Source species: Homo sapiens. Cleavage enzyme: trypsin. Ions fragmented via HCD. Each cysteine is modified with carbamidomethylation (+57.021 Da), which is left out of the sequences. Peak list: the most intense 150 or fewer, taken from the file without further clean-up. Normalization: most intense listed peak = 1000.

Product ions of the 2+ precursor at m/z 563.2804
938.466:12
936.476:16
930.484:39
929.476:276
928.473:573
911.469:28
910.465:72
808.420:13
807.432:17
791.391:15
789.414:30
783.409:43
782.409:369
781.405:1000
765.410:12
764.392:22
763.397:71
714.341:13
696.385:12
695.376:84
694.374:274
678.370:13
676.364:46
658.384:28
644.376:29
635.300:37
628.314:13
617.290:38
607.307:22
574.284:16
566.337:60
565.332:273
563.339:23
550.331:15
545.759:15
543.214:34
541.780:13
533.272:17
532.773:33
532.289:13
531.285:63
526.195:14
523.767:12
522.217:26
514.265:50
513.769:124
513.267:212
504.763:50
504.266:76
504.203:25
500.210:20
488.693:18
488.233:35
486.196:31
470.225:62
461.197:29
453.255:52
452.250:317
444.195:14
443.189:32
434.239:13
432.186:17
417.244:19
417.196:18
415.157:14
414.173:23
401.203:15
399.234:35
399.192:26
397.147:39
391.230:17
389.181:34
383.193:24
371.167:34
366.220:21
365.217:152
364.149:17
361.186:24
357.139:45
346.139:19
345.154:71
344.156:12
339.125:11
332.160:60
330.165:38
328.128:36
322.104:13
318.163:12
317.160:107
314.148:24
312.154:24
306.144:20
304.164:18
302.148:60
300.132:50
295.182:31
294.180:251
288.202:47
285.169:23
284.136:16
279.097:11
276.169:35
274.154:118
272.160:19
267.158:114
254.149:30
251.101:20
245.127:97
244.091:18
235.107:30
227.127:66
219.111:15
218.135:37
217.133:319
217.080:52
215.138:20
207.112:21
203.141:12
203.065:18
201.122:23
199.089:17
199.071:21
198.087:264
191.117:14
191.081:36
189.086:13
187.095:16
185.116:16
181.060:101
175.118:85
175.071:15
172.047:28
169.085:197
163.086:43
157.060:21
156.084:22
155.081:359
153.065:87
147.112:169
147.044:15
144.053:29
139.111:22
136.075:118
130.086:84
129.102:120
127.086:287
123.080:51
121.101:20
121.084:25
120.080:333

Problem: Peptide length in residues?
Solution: Residue count: 10.

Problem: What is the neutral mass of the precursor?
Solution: Neutral mass = 2 × (m/z − 1.00728) = 1124.546 Da.

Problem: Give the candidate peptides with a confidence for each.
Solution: [Carbamyl]-GPFSEISAFK (confidence 99%)

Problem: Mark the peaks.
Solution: 781.405 -> y7; 928.473 -> y8; 782.409 -> y7 isotope; 120.080 -> immonium F; 217.133 -> internal-PF-CO; 452.250 -> y4; 929.476 -> y8 isotope; 694.374 -> y6; 565.332 -> y5; 198.087 -> b2; 294.180 -> y2; 513.267 -> y9^2+; 147.112 -> y1; 365.217 -> y3; 513.769 -> y9^2+ isotope; 129.102 -> y1-H2O; 317.160 -> a3; 245.127 -> internal-PF; 130.086 -> y1-NH3; 695.376 -> y6 isotope; 504.266 -> y9-H2O^2+; 910.465 -> y8-H2O; 345.154 -> b3; 763.397 -> y7-H2O; 332.160 -> internal-PFS; 566.337 -> y5 isotope; 217.080 -> internal-SE; 453.255 -> y4 isotope; 504.763 -> y9-H2O^2+ isotope; 676.364 -> y6-H2O; 783.409 -> y7 2nd isotope; 930.484 -> y8 2nd isotope; 330.165 -> internal-SEI; 218.135 -> internal-PF-CO isotope; 276.169 -> y2-H2O; 543.214 -> b5-H2O; 295.182 -> y2 isotope; 254.149 -> internal-ISA-H2O; 235.107 -> internal-FS; 911.469 -> y8-H2O isotope; 121.084 -> immonium F isotope; 314.148 -> internal-PFS-H2O; 312.154 -> internal-SEI-H2O; 201.122 -> internal-IS; 414.173 -> b4-H2O; 207.112 -> internal-FS-CO; 366.220 -> y3 isotope; 199.071 -> internal-SE-H2O; 306.144 -> internal-SAF; 346.139 -> internal-FSE-H2O; 272.160 -> internal-ISA; 417.196 -> internal-SEIS; 199.089 -> b2 isotope; 432.186 -> b4; 364.149 -> internal-FSE; 574.284 -> internal-PFSEI; 219.111 -> internal-AF; 401.203 -> internal-EISA; 191.117 -> internal-AF-CO; 189.086 -> internal-SE-CO; 434.239 -> y4-H2O; 696.385 -> y6 2nd isotope; 318.163 -> a3 isotope

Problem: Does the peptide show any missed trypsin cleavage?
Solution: No.

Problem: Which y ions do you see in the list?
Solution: y1, y2, y3, y4, y5, y6, y7, y8 and y9.

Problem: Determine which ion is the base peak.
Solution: The ion at m/z 781.405 is y7, corresponding to the last 7 residues (SEISAFK), charge 1+.